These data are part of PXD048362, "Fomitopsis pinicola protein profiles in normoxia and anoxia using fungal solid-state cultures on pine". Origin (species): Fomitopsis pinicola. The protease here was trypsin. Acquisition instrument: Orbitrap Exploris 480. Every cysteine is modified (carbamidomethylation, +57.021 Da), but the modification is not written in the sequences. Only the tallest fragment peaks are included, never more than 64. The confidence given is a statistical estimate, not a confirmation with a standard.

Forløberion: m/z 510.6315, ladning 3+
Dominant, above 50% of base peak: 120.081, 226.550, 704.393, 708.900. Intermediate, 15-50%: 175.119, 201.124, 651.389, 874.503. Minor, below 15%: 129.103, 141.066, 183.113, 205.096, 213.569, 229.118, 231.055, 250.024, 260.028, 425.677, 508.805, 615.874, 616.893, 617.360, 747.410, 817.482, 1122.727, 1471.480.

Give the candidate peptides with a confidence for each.
IDATLLRPYLAQR 99%

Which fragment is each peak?
m/z 175.119: y1
m/z 747.410: y6
m/z 508.805: y8 2+
m/z 615.874: y10 2+
m/z 651.389: y11 2+
m/z 708.900: y12 2+
m/z 229.118: b2
m/z 201.124: a2
Apparently also in the isolation window: FGISESLLR (2+), giving b2 205.096, y5 617.360, y6 704.393, y7 817.482, y8 874.503